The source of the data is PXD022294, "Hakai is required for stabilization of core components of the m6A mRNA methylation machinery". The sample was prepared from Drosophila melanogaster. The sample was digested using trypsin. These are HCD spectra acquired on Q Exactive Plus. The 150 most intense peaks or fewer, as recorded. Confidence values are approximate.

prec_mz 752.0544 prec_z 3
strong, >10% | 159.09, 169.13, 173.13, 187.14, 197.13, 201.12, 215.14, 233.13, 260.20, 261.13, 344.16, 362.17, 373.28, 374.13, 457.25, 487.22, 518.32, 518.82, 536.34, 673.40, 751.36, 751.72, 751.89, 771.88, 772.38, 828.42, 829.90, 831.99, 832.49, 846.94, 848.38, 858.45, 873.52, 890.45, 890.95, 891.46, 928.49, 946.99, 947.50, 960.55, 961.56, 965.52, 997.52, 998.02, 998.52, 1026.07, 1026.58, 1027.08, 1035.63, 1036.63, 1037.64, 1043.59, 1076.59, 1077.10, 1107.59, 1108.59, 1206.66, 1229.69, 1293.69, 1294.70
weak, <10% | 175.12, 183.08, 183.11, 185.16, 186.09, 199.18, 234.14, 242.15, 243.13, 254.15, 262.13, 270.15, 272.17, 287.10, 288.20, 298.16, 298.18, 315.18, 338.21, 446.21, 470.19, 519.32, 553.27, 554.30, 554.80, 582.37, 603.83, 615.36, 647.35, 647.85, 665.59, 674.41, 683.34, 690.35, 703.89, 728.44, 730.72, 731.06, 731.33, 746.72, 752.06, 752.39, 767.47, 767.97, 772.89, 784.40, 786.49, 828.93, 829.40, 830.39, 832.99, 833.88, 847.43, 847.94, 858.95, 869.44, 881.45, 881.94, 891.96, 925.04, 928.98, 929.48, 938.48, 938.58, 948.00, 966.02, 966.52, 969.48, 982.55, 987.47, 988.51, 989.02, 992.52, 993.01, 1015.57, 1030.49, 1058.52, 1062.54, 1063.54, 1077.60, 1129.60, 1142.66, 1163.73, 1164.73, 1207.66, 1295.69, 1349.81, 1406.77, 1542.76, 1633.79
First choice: M(+15.99)LTISGNDLSVM(+15.99)SSIHYLLK
Match probability: 99%
Also possible: none
Mods: oxidation on M1 and oxidation on M12
Molecular formula: C98H164N24O32S2
Calculated mass: 2253.1385 Da
Intensity explained: 55%
Bonds covered: 15 of 19
Precursor neutral mass: 2253.141 Da
Residues the ladder does not order: M1-L2, G6-D8, L19-K20
Ion assignments:
mz,ion
173.13,int IS-CO
183.11,int IS-H2O
187.14,y3 2+
197.13,b2-CH4SO
201.12,int IS
215.14,int LT
233.13,a2
234.14,a2 M+1
260.20,y2
261.13,b2
262.13,b2 M+1
287.10,int GND
298.18,b3-CH4SO
344.16,b3-H2O
362.17,b3
373.28,y3
374.13,int SGND
457.25,b4-H2O
536.34,y4
554.30,y9 2+
554.80,y9 2+ M+1
603.83,y10 2+
647.35,y11 2+
647.85,y11 2+ M+1
673.40,y5
674.41,y5 M+1
703.89,y12 2+
730.72,precursor-CH4SO 3+
731.06,precursor-CH4SO 3+ M+1
752.06,precursor 3+
752.39,precursor 3+ M+1
786.49,y6
846.94,y15 2+
847.43,y15 2+ M+1
847.94,y15 2+ M+2
848.38,b8
858.45,y16-CH4SO 2+
858.95,y16-CH4SO 2+ M+1
873.52,y7
881.45,y16-H2O 2+
881.94,y16-H2O 2+ M+1
890.45,y16 2+
890.95,y16 2+ M+1
891.46,y16 2+ M+2
891.96,y16 2+ M+3
938.48,y17-NH3 2+
946.99,y17 2+
947.50,y17 2+ M+1
948.00,y17 2+ M+2
960.55,y8
961.56,y8 M+1
965.52,y18-CH4SO 2+
966.02,y18-CH4SO 2+ M+1
966.52,y18-CH4SO 2+ M+2
988.51,y18-H2O 2+
997.52,y18 2+
998.02,y18 2+ M+1
998.52,y18 2+ M+2
1030.49,b10-H2O
1043.59,y9-CH4SO
1107.59,y9
1108.59,y9 M+1
1142.66,y10-CH4SO
1206.66,y10
1207.66,y10 M+1
1229.69,y11-CH4SO
1293.69,y11
1294.70,y11 M+1
1406.77,y12